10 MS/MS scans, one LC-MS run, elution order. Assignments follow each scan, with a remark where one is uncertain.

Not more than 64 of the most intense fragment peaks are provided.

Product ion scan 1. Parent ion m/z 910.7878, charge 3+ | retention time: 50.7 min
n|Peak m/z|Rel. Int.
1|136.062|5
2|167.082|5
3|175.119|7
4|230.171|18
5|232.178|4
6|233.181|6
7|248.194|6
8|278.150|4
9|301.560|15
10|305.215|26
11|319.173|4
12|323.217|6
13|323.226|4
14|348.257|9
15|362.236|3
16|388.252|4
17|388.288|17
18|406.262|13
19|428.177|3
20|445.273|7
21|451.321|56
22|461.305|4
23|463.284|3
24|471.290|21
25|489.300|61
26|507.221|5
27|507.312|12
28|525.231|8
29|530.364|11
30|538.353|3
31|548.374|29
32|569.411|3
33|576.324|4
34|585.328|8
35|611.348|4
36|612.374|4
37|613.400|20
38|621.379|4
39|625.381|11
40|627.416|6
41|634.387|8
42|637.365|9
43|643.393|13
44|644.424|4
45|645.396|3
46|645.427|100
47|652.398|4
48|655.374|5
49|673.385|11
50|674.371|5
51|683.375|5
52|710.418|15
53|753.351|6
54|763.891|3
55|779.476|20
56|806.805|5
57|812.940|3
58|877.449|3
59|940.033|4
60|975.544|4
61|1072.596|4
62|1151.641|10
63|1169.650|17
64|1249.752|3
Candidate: (tmtpro)-TT(ph)PS(ph)PK(tmtpro)T(ph)PPGSGEPPK(tmtpro)
Reliability: moderate
Neutral mass: 2729.342 Da
What each peak is:
  305.215 intact tag
  323.217 y3++
  406.262 b1
  428.177 internal PGSGE
  451.321 y1
  489.300 b2-H3PO4
  525.231 internal PPGSGE
  530.364 y2-H2O
  548.374 y2
  576.324 y9-H2O++
  585.328 y9++
  627.416 y3-H2O
  645.427 y3
  753.351 b4-H3PO4
  975.544 y7
  1072.596 y8
  1151.641 y9-H2O
  1169.650 y9

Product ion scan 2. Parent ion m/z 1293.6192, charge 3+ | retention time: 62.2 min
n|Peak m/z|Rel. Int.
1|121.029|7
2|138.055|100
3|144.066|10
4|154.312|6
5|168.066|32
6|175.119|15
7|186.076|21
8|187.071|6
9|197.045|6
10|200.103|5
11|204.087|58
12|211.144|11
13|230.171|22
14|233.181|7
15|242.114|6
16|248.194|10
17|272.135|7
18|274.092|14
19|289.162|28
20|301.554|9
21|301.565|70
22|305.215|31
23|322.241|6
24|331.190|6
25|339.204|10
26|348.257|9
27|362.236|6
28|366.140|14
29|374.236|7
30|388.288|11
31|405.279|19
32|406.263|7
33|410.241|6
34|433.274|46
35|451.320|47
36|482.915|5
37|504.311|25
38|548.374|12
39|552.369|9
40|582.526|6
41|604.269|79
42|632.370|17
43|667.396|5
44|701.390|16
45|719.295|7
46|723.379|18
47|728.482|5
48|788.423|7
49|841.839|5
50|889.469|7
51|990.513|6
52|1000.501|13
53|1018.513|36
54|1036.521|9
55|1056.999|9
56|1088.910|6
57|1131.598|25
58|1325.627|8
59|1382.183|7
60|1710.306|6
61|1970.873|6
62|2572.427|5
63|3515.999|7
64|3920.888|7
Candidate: (tmtpro)-QAQS(ph)STEIPLQAESGQGTEEEAAK(tmtpro)DGEENR with an M+1 precursor
Reliability: low
Runners-up: (tmtpro)-QAQSST(ph)EIPLQAESGQGTEEEAAK(tmtpro)DGEENR with an M+1 precursor - very low; (tmtpro)-QAQSS(ph)TEIPLQAESGQGTEEEAAK(tmtpro)DGEENR with an M+1 precursor - very low; (tmtpro)-QAQSSTEIPLQAES(ph)GQGTEEEAAK(tmtpro)DGEENR with an M+1 precursor - very low
Taxon: Mus musculus
Neutral mass: 3877.836 Da (M+1 peak)
What each peak is (first sequence):
  175.119 y1
  272.135 y2-NH3
  289.162 y2
  305.215 intact tag
  339.204 internal PLQ
  405.279 a1
  410.241 internal PLQA
  433.274 b1
  504.311 b2
  604.269 y5
  632.370 b3
  701.390 b4-H3PO4
  719.295 y6
  788.423 b5-H3PO4
  889.469 b6-H3PO4
  1018.513 b7-H3PO4
  1131.598 b8-H3PO4

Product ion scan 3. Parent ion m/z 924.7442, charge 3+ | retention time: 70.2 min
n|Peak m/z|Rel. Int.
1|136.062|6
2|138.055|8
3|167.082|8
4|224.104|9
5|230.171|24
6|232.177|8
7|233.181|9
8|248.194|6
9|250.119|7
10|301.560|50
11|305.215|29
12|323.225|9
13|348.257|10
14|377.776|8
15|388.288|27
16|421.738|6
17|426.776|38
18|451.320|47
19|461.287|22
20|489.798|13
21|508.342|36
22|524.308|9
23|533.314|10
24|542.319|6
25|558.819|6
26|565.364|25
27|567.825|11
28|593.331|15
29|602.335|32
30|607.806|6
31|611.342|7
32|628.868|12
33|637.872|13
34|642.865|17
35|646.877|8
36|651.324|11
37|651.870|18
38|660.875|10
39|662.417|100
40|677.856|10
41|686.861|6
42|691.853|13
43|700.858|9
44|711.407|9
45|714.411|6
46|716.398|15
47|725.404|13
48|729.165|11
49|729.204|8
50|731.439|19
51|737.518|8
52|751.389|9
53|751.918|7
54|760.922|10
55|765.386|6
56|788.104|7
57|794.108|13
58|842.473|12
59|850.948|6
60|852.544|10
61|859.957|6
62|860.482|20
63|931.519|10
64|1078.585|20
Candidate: (tmtpro)-K(tmtpro)DS(ph)GSS(ph)S(ph)VFAES(ph)PGGK(tmtpro)
Reliability: high
Runners-up: (tmtpro)-K(tmtpro)DS(ph)GS(ph)SS(ph)VFAES(ph)PGGK(tmtpro) - very low
Monoisotopic mass: 2771.2080 Da
Taxon: Mus musculus
Neutral mass: 2771.211 Da
What each peak is (first sequence):
  305.215 intact tag
  426.776 b2++
  451.320 y1
  461.287 b3-H3PO4++
  489.798 b4-H3PO4++
  508.342 y2
  533.314 b5-H3PO4++
  565.364 y3
  662.417 y4
  731.439 y5-H3PO4
  737.518 b1
  852.544 b2
  860.482 y6-H3PO4
  931.519 y7-H3PO4
  1078.585 y8-H3PO4

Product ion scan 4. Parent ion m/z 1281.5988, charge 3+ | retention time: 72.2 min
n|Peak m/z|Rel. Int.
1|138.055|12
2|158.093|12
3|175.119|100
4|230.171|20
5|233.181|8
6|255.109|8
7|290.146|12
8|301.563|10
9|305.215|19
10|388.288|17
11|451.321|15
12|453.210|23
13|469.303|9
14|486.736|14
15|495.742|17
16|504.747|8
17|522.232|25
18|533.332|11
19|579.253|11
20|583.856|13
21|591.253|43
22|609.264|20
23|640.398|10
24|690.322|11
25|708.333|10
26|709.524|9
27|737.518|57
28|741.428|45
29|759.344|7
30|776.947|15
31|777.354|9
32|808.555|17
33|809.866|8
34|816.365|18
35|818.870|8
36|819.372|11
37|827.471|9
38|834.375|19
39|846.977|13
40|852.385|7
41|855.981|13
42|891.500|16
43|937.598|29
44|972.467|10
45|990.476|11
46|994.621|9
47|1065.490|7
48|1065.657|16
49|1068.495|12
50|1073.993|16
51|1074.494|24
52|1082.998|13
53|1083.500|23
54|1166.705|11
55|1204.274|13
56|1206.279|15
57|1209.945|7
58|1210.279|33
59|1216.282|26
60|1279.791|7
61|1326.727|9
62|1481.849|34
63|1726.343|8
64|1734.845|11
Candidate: (tmtpro)-K(tmtpro)AEGATLSNATGAVESTS(ph)QAGDRGSVSS(ph)YDR with an M+2 precursor
Reliability: very low
Runners-up: (tmtpro)-K(tmtpro)AEGATLS(ph)NATGAVESTSQAGDRGSVSS(ph)YDR with an M+2 precursor - very low; (tmtpro)-K(tmtpro)AEGATLSNATGAVES(ph)TSQAGDRGSVSS(ph)YDR with an M+2 precursor - very low; (tmtpro)-K(tmtpro)AEGATLSNAT(ph)GAVESTSQAGDRGSVSS(ph)YDR with an M+2 precursor - very low
Neutral mass: 3841.775 Da (M+2 peak)
What each peak is (first sequence):
  158.093 y1-NH3
  175.119 y1
  290.146 y2
  305.215 intact tag
  453.210 y3
  469.303 b3++
  504.747 y9-H3PO4++
  522.232 y4-H3PO4
  533.332 b5++
  583.856 b6++
  609.264 y5-H3PO4
  640.398 b7++
  690.322 y13-H3PO4++
  708.333 y6-H3PO4
  709.524 a1
  737.518 b1
  808.555 b2
  846.977 b12-NH3++
  852.385 y8-H3PO4
  937.598 b3
  994.621 b4
  1065.657 b5
  1166.705 b6
  1279.791 b7

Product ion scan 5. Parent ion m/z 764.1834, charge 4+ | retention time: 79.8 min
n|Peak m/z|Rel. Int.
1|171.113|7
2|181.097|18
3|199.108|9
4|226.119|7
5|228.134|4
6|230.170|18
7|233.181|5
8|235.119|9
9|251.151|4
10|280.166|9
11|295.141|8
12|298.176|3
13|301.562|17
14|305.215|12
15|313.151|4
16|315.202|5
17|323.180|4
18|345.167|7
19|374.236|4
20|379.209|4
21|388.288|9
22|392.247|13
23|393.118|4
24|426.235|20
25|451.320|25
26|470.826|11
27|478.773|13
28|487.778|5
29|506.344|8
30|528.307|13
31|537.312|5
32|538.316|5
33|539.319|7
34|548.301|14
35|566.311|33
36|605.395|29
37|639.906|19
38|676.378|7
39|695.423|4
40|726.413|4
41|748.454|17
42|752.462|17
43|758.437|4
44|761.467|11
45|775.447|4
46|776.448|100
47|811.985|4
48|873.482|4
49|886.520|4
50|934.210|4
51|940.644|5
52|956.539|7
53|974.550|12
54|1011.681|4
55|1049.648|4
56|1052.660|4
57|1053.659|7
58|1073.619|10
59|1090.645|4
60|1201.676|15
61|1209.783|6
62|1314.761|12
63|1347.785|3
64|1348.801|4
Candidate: (tmtpro)-SSSPLPTVQLHPQS(ph)PTAGK(tmtpro)K(tmtpro) with an M+1 precursor
Reliability: very high
Monoisotopic mass: 3051.6940 Da
Taxon: Mus musculus
Neutral mass: 3052.704 Da (M+1 peak)
What each peak is:
  171.113 internal PT-CO
  181.097 internal PT-H2O
  199.108 internal PT
  226.119 internal PQ
  228.134 internal VQ
  235.119 internal HP
  251.151 internal LH
  280.166 internal SPL-H2O
  298.176 internal SPL
  305.215 intact tag
  379.209 internal QLH
  392.247 b1
  393.118 internal PQS(ph)
  426.235 internal PTVQ
  451.320 y1
  470.826 y3++
  506.344 y4++
  538.316 a3
  539.319 internal PTVQL
  548.301 b3-H2O
  566.311 b3
  605.395 y6++
  639.906 y7-H3PO4++
  676.378 internal PTVQLH
  726.413 b11++
  748.454 a5
  752.462 y9-H3PO4++
  758.437 b5-H2O
  776.448 b5
  873.482 b14-H3PO4++
  940.644 y3
  956.539 b7-H2O
  974.550 b7
  1011.681 y4
  1073.619 b8
  1201.676 b9
  1209.783 y6
  1314.761 b10

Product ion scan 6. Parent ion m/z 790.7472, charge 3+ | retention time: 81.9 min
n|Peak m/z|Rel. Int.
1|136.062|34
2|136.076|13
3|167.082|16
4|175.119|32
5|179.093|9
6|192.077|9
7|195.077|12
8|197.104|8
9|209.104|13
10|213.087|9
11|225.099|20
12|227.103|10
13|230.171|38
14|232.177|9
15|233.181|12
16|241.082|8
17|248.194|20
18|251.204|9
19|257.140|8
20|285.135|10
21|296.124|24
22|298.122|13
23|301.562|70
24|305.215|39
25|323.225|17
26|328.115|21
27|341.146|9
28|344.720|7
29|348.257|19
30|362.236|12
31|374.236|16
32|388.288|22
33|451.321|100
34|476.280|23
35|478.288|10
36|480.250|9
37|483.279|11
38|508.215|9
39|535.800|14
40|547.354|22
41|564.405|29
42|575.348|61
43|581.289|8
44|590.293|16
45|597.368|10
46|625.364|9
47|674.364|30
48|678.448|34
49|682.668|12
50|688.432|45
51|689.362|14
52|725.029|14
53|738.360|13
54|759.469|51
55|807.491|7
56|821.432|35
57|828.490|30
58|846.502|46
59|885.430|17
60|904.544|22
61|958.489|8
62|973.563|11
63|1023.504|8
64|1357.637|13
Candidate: (tmtpro)-GNVLASHSPMS(ph)PENIK(tmtpro) with an M+1 precursor
Reliability: high
Runners-up: (tmtpro)-GNVLASHS(ph)PMSPENIK(tmtpro) with an M+1 precursor - very low
Monoisotopic mass: 2368.2107 Da
Taxon: Mus musculus
Neutral mass: 2369.220 Da (M+1 peak)
What each peak is (first sequence):
  305.215 intact tag
  341.146 internal PEN
  362.236 b1
  451.321 y1
  476.280 b2
  483.279 b7-H2O++
  535.800 b8++
  547.354 a3
  564.405 y2
  575.348 b3
  678.448 y3
  688.432 b4
  759.469 b5
  807.491 y4
  828.490 b6-H2O
  846.502 b6
  904.544 y5
  973.563 y6-H3PO4

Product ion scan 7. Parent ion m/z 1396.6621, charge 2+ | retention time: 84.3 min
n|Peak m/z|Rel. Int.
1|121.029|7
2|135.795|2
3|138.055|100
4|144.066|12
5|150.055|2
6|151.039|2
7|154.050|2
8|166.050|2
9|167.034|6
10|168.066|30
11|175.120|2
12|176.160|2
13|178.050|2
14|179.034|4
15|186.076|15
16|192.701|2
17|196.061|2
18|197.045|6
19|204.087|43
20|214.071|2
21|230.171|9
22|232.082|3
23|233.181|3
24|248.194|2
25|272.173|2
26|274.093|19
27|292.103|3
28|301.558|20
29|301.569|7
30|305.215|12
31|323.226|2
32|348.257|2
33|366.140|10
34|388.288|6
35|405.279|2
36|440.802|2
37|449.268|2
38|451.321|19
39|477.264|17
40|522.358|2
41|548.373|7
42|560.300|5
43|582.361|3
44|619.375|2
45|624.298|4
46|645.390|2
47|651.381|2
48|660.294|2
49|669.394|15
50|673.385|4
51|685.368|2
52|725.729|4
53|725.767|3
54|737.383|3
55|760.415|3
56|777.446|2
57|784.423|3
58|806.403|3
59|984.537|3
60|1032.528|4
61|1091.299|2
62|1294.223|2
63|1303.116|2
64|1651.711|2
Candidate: (tmtpro)-GDM(ox)ISQSGLS(ph)NSTESLDSMK(tmtpro) with an M+1 precursor
Reliability: very low
Runners-up: (tmtpro)-GDM(ox)ISQSGLSNS(ph)TESLDSMK(tmtpro) with an M+1 precursor - very low; (tmtpro)-GDM(ox)IS(ph)QSGLSNSTESLDSMK(tmtpro) with an M+1 precursor - very low; (tmtpro)-GDM(ox)ISQSGLSNST(ph)ESLDSMK(tmtpro) with an M+1 precursor - very low
Neutral mass: 2791.310 Da (M+1 peak)
What each peak is (first sequence):
  305.215 intact tag
  449.268 a2
  451.321 y1
  477.264 b2
  560.300 b3-CH4SO
  582.361 y2
  624.298 b3
  651.381 y3-H2O
  669.394 y3
  673.385 b4-CH4SO
  737.383 b4
  760.415 b5-CH4SO
  784.423 y4
  806.403 b5-H2O
  984.537 y6
  1032.528 b8-CH4SO

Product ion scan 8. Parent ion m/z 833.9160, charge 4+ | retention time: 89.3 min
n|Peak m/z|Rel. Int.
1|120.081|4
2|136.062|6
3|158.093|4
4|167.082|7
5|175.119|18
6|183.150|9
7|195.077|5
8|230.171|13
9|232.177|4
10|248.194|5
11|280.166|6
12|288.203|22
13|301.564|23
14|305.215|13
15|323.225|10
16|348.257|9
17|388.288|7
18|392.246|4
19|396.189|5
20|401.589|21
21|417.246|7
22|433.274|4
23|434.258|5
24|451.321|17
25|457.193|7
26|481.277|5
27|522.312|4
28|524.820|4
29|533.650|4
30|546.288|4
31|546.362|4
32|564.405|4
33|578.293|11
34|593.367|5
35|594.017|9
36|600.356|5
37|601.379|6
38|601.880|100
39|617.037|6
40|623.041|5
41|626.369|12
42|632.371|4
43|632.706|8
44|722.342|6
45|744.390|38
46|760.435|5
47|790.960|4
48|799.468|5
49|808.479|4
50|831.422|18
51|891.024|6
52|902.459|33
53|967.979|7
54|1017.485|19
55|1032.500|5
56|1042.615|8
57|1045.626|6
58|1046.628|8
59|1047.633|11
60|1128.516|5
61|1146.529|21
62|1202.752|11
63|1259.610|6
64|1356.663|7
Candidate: (tmtpro)-ERPK(tmtpro)T(ph)PPSNLS(ph)PIEDASPTEELR with an M+1 precursor
Reliability: high
Monoisotopic mass: 3330.6395 Da
Taxon: Mus musculus
Neutral mass: 3331.635 Da (M+1 peak)
What each peak is:
  158.093 y1-NH3
  175.119 y1
  288.203 y2
  305.215 intact tag
  396.189 internal PPSN
  417.246 y3
  434.258 b1
  457.193 internal PTEE
  546.288 y4
  601.880 b5-H3PO4++
  744.390 y6
  799.468 b9-H3PO4++
  831.422 y7
  902.459 y8
  1017.485 y9
  1128.516 y10-H2O
  1146.529 y10
  1202.752 b5-H3PO4
  1259.610 y11
  1356.663 y12

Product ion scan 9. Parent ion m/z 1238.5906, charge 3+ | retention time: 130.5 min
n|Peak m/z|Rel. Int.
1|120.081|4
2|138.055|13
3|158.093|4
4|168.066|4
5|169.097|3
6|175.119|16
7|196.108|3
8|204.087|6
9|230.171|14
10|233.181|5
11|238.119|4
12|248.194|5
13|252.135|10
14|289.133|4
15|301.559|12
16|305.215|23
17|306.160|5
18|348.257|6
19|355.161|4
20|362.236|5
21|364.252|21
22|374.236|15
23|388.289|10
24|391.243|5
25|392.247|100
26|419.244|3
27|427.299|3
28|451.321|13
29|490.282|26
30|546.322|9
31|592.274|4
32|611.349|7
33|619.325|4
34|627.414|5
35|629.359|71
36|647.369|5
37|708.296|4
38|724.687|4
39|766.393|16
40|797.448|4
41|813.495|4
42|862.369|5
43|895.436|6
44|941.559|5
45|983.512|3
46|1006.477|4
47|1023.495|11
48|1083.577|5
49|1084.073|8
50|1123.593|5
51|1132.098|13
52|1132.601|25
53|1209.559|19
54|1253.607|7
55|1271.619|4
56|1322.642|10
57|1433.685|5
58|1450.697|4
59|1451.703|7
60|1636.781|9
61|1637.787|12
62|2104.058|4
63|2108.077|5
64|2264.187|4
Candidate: (tmtpro)-SPGT(ph)PAGEGSGS(ph)PPK(tmtpro)WQIGEQEFEALMR with an M+2 precursor
Reliability: moderate
Runners-up: (tmtpro)-SPGTPAGEGS(ph)GS(ph)PPK(tmtpro)WQIGEQEFEALMR with an M+2 precursor - very low; (tmtpro)-SPGT(ph)PAGEGS(ph)GSPPK(tmtpro)WQIGEQEFEALMR with an M+2 precursor - very low
Taxon: Mus musculus
Neutral mass: 3712.750 Da (M+2 peak)
What each peak is (first sequence):
  120.081 imm(F)
  158.093 y1-NH3
  169.097 internal PA
  175.119 y1
  289.133 y2-NH3
  305.215 intact tag
  306.160 y2
  355.161 internal PAGE
  364.252 a1
  392.247 b1
  419.244 y3
  490.282 y4
  546.322 b3
  619.325 y5
  627.414 internal PPK(tmtpro)
  629.359 b4-H3PO4
  766.393 y6
  797.448 b6-H3PO4
  813.495 internal PPK(tmtpro)W
  941.559 internal PPK(tmtpro)WQ
  983.512 b8-H3PO4
  1006.477 y8-NH3
  1023.495 y8
  1083.577 y15++
  1084.073 y15++ M+1
  1123.593 y16-NH3++
  1132.098 y16++
  1132.601 y16++ M+1
  1209.559 y10
  1271.619 b19-H2O++
  1322.642 y11
  1433.685 y12-NH3
  1450.697 y12
  1451.703 y12 M+1
  1636.781 y13
  1637.787 y13 M+1

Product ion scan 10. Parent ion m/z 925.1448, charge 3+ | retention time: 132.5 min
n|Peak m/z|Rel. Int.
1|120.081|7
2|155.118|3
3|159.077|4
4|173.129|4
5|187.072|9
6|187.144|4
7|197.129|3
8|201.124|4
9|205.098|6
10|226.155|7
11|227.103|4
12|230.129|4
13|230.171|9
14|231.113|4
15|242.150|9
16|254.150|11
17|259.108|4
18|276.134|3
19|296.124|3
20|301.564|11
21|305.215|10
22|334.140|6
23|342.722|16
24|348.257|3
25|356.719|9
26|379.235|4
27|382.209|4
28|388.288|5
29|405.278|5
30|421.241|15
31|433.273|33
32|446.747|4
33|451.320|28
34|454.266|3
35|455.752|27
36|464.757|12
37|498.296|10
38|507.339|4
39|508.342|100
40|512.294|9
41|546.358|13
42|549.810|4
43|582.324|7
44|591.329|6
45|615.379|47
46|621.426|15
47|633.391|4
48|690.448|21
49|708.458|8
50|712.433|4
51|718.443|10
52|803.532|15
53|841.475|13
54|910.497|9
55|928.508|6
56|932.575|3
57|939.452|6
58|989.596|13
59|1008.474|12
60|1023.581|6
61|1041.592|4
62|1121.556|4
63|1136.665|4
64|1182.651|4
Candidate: (tmtpro)-QLS(ph)PESLGTLQFGELS(ph)LGK(tmtpro) with an M+1 precursor
Reliability: very high
Monoisotopic mass: 2771.4045 Da
Taxon: Mus musculus
Neutral mass: 2772.413 Da (M+1 peak)
What each peak is:
  120.081 imm(F)
  159.077 internal GT
  173.129 internal SL-CO
  187.072 internal GE
  201.124 internal SL
  205.098 internal FG
  227.103 internal PE
  242.150 internal LQ
  276.134 internal QF
  305.215 intact tag
  334.140 internal FGE
  405.278 a1
  433.273 b1
  451.320 y1
  508.342 y2
  546.358 b2
  615.379 b3-H3PO4
  621.426 y3
  690.448 y4-H3PO4
  712.433 b4-H3PO4
  803.532 y5-H3PO4
  841.475 b5-H3PO4
  928.508 b6-H3PO4
  932.575 y6-H3PO4
  939.452 b5
  989.596 y7-H3PO4
  1008.474 b6-H2O
  1041.592 b7-H3PO4
  1121.556 b7-H2O
  1136.665 y8-H3PO4

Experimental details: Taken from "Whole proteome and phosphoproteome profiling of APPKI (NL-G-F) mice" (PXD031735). In terms of species, the sample is from Mus musculus. The sample: material: brain. The protease here was trypsin. Data were collected with HCD fragmentation on Q Exactive HF.